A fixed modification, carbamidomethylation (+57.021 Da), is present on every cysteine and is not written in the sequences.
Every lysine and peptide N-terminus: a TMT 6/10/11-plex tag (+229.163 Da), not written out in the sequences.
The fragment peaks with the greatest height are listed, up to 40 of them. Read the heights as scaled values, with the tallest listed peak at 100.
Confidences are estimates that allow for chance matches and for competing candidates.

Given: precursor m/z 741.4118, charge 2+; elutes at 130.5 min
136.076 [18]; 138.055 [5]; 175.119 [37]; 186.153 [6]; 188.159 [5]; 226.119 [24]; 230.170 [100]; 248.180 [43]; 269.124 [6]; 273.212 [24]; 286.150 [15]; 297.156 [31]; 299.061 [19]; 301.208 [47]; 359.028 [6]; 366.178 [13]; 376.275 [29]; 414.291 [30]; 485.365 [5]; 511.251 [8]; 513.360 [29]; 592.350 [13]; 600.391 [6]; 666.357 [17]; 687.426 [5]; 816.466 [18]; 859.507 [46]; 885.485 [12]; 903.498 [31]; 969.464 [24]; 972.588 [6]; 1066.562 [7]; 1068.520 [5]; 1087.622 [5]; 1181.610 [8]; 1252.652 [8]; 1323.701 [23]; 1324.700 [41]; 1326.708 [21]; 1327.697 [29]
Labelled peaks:
230.170	whole tag
301.208	b_1
175.119	y_1
903.498	b_7
414.291	b_2
513.360	b_3
273.212	a_1
969.464	y_8
816.466	b_6
136.076	Y immonium
666.357	y_5
286.150	y_2-NH3
885.485	b_7-H2O
1181.610	y_10
1066.562	b_8
600.391	b_4
485.365	a_3
687.426	b_5
Leading candidate: ALVSSESYLQR
ID confidence: high, 99%
Mods: only the fixed ones
Calculated mass: 1480.8088 Da
Mass error: +0.1 ppm
Share of listed intensity explained: 52%
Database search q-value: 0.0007
Protein: Rho guanine nucleotide exchange factor 5 (ARHGEF5, Q12774)
Location: 1133-1143
Taxon: Homo sapiens
Stretches of unproven order: L9-Q10

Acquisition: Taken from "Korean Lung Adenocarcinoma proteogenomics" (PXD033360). The sample was taken from Homo sapiens. Recorded for this sample: material: lung tissue; clinical group: never-smoker lung adenocarcinoma without EGFR or ALK alteration; extract: tryptic peptides, high-pH reversed-phase fraction, global proteome; fraction: 22. Peptides were generated by digestion with trypsin. Mass spectrometer: Q Exactive. Fragmentation method: HCD.